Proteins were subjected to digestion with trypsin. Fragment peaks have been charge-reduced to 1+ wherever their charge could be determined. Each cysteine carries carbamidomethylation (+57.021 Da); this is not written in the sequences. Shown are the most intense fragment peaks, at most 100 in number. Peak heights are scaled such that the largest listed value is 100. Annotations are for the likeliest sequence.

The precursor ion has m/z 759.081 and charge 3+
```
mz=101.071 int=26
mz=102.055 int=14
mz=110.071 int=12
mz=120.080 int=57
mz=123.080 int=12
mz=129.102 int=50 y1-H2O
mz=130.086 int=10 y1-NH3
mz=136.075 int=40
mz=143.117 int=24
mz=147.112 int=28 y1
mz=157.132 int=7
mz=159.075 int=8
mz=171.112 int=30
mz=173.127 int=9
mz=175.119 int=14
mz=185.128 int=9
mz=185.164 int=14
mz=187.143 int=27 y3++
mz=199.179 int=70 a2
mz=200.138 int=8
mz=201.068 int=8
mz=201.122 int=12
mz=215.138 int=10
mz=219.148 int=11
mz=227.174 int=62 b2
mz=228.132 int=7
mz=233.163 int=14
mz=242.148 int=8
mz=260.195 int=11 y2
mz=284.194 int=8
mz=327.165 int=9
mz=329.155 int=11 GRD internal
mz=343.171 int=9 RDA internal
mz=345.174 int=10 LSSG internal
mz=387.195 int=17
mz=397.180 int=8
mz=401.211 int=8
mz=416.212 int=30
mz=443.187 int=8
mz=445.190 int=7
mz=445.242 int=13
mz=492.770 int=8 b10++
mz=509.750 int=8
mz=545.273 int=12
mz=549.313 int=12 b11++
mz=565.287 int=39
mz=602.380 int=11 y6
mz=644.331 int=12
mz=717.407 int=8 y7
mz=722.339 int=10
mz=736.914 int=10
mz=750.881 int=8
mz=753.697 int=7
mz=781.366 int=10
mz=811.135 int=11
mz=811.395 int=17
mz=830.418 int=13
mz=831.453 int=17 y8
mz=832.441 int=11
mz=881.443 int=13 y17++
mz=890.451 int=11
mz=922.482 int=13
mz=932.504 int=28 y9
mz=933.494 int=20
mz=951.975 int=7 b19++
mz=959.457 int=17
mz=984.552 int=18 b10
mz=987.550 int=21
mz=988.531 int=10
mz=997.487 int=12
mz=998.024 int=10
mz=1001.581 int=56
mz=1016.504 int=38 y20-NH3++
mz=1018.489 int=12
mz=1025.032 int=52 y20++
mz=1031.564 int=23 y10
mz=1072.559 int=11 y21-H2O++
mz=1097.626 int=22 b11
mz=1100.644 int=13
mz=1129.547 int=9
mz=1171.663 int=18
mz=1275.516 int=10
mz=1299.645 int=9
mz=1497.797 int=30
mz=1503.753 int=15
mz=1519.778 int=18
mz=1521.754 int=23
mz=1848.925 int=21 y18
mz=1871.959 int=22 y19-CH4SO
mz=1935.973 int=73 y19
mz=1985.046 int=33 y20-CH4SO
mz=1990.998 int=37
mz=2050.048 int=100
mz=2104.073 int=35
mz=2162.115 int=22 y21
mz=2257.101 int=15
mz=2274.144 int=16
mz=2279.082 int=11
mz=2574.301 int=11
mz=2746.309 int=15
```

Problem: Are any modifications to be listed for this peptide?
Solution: Yes, modified as follows: oxidation on M12.

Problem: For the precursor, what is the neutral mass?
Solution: It comes to 2274.221 Da, via (m/z − 1.00728) × 3.

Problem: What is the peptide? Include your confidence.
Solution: ILLSSGRDAALM(ox)VTNDGATILK [high, 99%]

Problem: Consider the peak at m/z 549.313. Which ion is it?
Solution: What appears at m/z 549.313 is b11++, namely the first 11 residues (ILLSSGRDAAL), charge 2+.

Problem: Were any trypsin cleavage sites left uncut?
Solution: 1; cleavage was missed after R7.